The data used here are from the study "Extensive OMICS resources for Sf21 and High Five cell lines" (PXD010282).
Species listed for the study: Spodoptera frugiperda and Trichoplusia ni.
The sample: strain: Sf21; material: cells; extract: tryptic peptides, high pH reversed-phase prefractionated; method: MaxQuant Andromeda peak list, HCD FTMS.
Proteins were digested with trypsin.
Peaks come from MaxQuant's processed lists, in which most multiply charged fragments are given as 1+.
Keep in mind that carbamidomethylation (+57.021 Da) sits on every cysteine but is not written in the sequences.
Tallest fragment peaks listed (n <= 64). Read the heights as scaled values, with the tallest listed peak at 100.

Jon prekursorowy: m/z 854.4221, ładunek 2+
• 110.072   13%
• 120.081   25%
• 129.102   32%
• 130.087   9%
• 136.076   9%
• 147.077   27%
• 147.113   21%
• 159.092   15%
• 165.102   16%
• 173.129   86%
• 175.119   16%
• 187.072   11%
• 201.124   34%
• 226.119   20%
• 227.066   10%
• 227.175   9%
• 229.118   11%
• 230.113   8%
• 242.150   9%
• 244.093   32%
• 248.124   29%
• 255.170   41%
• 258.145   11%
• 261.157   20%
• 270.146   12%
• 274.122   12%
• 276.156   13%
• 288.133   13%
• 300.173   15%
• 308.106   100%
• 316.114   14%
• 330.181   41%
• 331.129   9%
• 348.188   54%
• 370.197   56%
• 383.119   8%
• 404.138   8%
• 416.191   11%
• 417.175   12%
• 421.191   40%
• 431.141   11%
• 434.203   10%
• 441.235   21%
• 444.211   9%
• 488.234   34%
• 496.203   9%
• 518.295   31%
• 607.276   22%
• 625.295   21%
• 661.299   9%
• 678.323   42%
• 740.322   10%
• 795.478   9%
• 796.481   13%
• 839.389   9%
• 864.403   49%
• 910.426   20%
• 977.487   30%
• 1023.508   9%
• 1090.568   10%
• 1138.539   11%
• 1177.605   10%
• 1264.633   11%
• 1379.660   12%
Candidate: SLQDSSLLWCGISNK
Certainty: 99%
Modifications: only the fixed ones | Molecular formula: C73H118N20O25S | Calculated monoisotopic mass: 1706.8298 Da | Mass error: -0.1 ppm | Bonds covered: 12 of 14 | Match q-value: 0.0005 | Observed mass: 1706.830 Da | Stretches of unproven order: S1-L2, G11-I12
Peaks accounted for: 129.102 [y1-H2O]; 130.087 [y1-NH3]; 147.113 [y1]; 159.092 [Imm-W]; 173.129 [a2]; 201.124 [b2]; 258.145 [internal GIS]; 261.157 [y2]; 330.181 [y3-H2O]; 348.188 [y3]; 404.138 [internal WCG]; 444.211 [b4]; 518.295 [y5]; 661.299 [y6-NH3]; 678.323 [y6]; 864.403 [y7]; 977.487 [y8]; 1090.568 [y9]; 1177.605 [y10]; 1264.633 [y11]; 1379.660 [y12]